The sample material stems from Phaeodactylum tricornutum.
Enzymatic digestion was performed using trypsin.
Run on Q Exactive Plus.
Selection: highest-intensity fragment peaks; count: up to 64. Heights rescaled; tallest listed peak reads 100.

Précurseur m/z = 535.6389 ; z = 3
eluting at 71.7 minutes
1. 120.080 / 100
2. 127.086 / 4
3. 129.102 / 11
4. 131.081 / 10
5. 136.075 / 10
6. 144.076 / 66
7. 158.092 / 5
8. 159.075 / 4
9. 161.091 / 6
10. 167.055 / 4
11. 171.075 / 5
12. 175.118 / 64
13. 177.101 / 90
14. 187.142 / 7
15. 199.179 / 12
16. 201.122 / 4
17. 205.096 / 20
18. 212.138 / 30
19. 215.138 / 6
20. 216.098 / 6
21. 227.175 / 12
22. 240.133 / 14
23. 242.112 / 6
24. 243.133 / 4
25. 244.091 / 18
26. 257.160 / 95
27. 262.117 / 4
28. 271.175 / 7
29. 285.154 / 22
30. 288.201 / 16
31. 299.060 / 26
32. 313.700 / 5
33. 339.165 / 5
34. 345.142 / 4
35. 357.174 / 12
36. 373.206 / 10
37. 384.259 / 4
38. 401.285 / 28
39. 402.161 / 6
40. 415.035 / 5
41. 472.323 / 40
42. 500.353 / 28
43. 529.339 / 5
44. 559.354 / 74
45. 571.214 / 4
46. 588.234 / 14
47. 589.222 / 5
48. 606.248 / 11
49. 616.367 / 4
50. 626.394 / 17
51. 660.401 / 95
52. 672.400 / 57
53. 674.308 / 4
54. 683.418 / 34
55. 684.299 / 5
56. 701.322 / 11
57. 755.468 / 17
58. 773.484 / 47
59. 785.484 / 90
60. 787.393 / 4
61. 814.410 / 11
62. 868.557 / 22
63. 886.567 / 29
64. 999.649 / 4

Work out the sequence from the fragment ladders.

A neutral mass of 1603.895 Da follows from the precursor at m/z 535.6389 with charge 3+.

Stepping through the y ions from the C-terminus, beginning from water plus a proton (19.018):
y1 175.118: +156.100 = R
y2 288.201: +113.083 = L/I
y3 401.285: +113.084 = L/I
y4 472.323: +71.038 = A
y5 559.354: +87.031 = S
y6 660.401: +101.047 = T
y7 773.484: +113.083 = L/I
y8 886.567: +113.083 = L/I
y9 999.649: +113.082 = L/I
Remainder from the last y ion to MH+: 605.25 = a stretch of undetermined residues

Reading from the N-terminal end, the b series starts at a proton (1.007):
b2 205.096: +204.089 = perhaps F + G (order unknown)
b3 262.117: +57.021 = G
b 606.248: +344.131 = a stretch of undetermined residues

From these steps alone: [204.089]G[344.131]LLLTSALLR. Leu and Ile weigh the same, so both are written L.

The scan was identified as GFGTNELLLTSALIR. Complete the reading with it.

- GF: calculated 204.090, observed 204.089
- TNE: calculated 344.133, observed 344.131
The peptide's calculated mass is 1603.893 Da.

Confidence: 99%
Marked peaks: 175.12 [y(1)], 288.20 [y(2)], 401.29 [y(3)], 472.32 [y(4)], 559.35 [y(5)], 660.40 [y(6)], 773.48 [y(7)], 886.57 [y(8)], 999.65 [y(9)], 672.40 [y(12)++], 205.10 [b(2)], 262.12 [b(3)], 606.25 [b(6)], 158.09 [y(1)-NH3], 271.18 [y(2)-NH3], 384.26 [y(3)-NH3], 755.47 [y(7)-H2O], 868.56 [y(8)-H2O], 588.23 [b(6)-H2O], 589.22 [b(6)-NH3], 701.32 [b(7)-H2O], 814.41 [b(8)-H2O], 177.10 [a(2)], 131.08 [internal GT-CO], 159.08 [internal GT], 187.14 [internal LT-CO], 199.18 [internal LL-CO], 215.14 [internal LT], 216.10 [internal TN], 227.18 [internal LL], 243.13 [internal EL], 244.09 [internal NE], 339.17 [internal NEL-H2O], 357.17 [internal NEL], 373.21 [internal LTSA], 402.16 [internal GTNE], 120.08 [imm(F)]